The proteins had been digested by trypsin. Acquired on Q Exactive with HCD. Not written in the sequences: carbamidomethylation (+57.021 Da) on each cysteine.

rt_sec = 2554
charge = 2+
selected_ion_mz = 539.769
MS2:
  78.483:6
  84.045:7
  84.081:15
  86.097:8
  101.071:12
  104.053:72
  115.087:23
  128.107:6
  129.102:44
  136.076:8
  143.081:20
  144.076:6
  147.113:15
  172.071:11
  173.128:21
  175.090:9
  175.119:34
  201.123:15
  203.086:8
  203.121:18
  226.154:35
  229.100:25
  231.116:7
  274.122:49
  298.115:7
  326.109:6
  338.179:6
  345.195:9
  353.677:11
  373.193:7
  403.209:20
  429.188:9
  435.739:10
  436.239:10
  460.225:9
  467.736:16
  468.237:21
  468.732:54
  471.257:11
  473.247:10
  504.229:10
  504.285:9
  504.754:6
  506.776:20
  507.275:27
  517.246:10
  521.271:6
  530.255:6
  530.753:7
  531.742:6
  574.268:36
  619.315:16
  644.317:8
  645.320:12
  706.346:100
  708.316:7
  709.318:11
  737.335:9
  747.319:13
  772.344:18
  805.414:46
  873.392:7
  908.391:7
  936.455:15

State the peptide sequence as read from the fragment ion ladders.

Precursor record: m/z 539.769 | charge 2+ | neutral mass 1077.523 Da.

y-ion ladder, read starting at the C-terminus, from H2O plus a proton (19.018):
y1 175.119: +156.101 = R
y? 504.285: +329.166 = residues left unassigned
y? 619.315: +115.030 = D
y? 706.346: +87.031 = S
y? 805.414: +99.068 = V
y? 936.455: +131.041 = M
Going from the last y ion to the whole peptide (MH+): 142.08 = tentatively A + A

Here is the b series, read from the N-terminus and starting from a proton (1.007):
b2 143.081: +142.074 = tentatively A + A
b3 274.122: +131.041 = M
b4 373.193: +99.071 = V
b5 460.225: +87.032 = S

That gives <142.074>MVSD<329.166>R; these steps do not settle the rest.

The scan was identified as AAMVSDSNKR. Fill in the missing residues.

Gap 142.074 -> AA (142.074)
Gap 329.166 -> SNK (329.170)
Total: 1077.524 Da calculated, 1077.523 Da from the precursor.

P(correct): 0.99
Labelled peaks:
706.346	y6
104.053	M immonium
468.732	y8++
274.122	b3
805.414	y7
175.119	y1
115.087	a2
143.081	b2
403.209	y7++
203.121	int(MV-CO)
619.315	y5
84.081	K-NH3 immonium
936.455	y8
353.677	y6++
460.225	b5
504.285	y4
175.090	int(AM-CO)
345.195	a4
203.086	int(AM)
231.116	int(MV)
373.193	b4